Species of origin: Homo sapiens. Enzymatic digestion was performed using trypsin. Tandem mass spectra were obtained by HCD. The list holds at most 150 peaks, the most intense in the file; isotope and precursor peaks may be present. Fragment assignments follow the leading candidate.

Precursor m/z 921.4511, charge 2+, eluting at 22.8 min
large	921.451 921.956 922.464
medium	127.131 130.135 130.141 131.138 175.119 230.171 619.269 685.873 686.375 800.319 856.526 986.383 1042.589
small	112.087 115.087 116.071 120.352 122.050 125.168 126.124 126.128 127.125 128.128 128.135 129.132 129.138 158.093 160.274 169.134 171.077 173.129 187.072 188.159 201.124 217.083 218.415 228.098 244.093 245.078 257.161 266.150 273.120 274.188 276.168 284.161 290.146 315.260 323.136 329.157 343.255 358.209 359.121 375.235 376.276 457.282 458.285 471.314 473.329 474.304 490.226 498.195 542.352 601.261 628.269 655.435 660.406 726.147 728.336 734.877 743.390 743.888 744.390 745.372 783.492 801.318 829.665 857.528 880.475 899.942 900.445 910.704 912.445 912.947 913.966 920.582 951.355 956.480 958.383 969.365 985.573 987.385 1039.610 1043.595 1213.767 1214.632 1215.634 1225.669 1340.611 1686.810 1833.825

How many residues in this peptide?
Residues: 18.

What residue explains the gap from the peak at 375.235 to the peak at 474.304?
Spacing 99.069 -> valine (V), residue mass 99.068.

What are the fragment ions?
175.119 = y1, 274.188 = y2, 375.235 = y3, 474.304 = y4, 660.406 = y6, 856.526 = y8, 985.573 = y9, 1042.589 = y10, 1214.632 = y12, 685.873 = y13++, 743.390 = y14++, 171.077 = b2, 228.098 = b3, 628.269 = b6, 800.319 = b8, 986.383 = b10, 158.093 = y1-NH3, 257.161 = y2-NH3, 358.209 = y3-NH3, 457.282 = y4-NH3, 734.877 = y14-NH3++, 969.365 = b10-NH3, 958.383 = a10, 912.445 = precursor-H2O++, 921.451 = precursor++, 173.129 = internal VT-CO, 187.072 = internal GE, 201.124 = internal VT, 217.083 = internal ED-CO, 244.093 = internal GGE, 245.078 = internal ED, 266.150 = internal PVS-H2O, 284.161 = internal PVS, 329.157 = internal DRG, 359.121 = internal GGED, 112.087 = imm. R-NH3, 686.375 = y13++ 13C, 743.888 = y14++ 13C, 744.390 = y14++ 13C2, 801.318 = b8 13C, 857.528 = y8 13C, 912.947 = precursor-H2O++ 13C, 921.956 = precursor++ 13C, 922.464 = precursor++ 13C2, 987.385 = b10 13C, 1043.595 = y10 13C, 1215.634 = y12 13C

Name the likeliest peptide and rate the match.
[Acetyl]-AGGEDRGDGEPVSVVTVR
Match confidence: confident, 99%

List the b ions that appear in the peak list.
b2, b3, b6, b8 and b10.

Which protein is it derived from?
FH1/FH2 domain-containing protein 1 (FHOD1, Q9Y613), residues 2 to 19.